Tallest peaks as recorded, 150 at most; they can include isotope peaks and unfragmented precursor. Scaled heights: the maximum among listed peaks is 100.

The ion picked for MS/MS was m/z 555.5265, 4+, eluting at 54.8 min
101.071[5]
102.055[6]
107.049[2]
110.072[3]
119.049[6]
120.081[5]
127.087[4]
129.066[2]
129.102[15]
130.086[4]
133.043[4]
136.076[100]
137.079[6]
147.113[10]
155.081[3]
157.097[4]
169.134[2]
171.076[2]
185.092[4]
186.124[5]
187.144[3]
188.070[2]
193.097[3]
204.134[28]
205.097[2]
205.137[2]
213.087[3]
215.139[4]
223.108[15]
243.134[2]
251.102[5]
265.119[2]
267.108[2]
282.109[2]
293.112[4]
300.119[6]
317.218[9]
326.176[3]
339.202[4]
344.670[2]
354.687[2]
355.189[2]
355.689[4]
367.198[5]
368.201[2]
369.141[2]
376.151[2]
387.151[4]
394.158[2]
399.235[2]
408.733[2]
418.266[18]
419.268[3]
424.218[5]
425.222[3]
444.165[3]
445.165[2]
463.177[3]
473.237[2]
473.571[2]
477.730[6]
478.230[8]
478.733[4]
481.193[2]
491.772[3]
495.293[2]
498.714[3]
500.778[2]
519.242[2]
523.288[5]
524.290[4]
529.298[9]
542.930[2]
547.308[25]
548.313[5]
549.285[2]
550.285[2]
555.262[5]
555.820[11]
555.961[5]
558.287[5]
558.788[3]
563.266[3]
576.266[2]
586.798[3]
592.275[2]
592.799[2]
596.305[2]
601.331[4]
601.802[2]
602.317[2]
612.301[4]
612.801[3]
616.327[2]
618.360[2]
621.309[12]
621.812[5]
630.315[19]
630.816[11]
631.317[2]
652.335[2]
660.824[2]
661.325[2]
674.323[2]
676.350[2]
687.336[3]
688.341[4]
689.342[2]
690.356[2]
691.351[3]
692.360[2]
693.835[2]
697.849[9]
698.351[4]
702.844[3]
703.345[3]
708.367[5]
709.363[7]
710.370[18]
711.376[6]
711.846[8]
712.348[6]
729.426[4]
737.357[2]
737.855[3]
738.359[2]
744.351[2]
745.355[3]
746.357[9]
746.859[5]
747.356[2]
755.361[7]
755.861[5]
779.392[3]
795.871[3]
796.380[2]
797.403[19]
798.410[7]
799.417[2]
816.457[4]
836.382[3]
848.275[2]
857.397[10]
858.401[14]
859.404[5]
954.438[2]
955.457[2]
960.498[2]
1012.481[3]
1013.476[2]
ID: IERTTKSPSDSGYSYETIGK
P(correct): 0.99
Lower-ranked matches: n/a
Molecular formula: C95H151N25O36; Calculated monoisotopic mass: 2218.0754 Da; Explained intensity: 63%; Cleavages seen: 16 of 19; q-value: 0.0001; From protein: Microtubule-associated protein 1B (MAP1B, P46821); Protein's organism: Homo sapiens; Measured neutral mass: 2218.077 Da; Order not shown by the fragments: I1-E2, P8-S9
Peak labels:
mz,ion
102.055,Imm-E
129.102,y1-H2O
130.086,y1-NH3
136.076,Imm-Y
137.079,Imm-Y isotope
147.113,y1
157.097,internal SP-CO
185.092,internal SP
186.124,y2-H2O
204.134,y2
205.137,y2 isotope
215.139,a2
223.108,internal YS-CO
243.134,b2
251.102,internal YS
265.119,internal YE-CO
282.109,internal PSD-H2O
293.112,internal YE
300.119,internal PSD
317.218,y3
355.689,y6++
376.151,internal YET-H2O
387.151,internal SPSD
394.158,internal YET
399.235,b3
408.733,b7++
418.266,y4
419.268,y4 isotope
481.193,internal SYET
491.772,b9-H2O++
500.778,b9++
529.298,y5-H2O
547.308,y5
548.313,y5 isotope
549.285,b10-H2O++
558.287,b10++
558.788,b10++ isotope
592.799,b11-H2O++
601.331,b5
601.802,b11++
621.309,b12-H2O++
621.812,b12-H2O++ isotope
630.315,b12++
630.816,b12++ isotope
631.317,b12++ 2nd isotope
702.844,b13-H2O++
703.345,b13-H2O++ isotope
710.370,y6
711.376,y6 isotope
711.846,b13++
712.348,b13++ isotope
729.426,b6
746.357,b14-H2O++
746.859,b14-H2O++ isotope
747.356,b14-H2O++ 2nd isotope
755.361,b14++
755.861,b14++ isotope
779.392,y7-H2O
797.403,y7
798.410,y7 isotope
799.417,y7 2nd isotope
816.457,b7

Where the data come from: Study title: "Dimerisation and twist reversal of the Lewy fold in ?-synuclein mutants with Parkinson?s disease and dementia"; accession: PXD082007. Source species: Homo sapiens. Recorded for this sample: material: brain; extract: sarkosyl-insoluble fraction; method: label-free LC-MS/MS, Q Exactive Plus. The digest was prepared with trypsin. MS2 fragmentation method: HCD.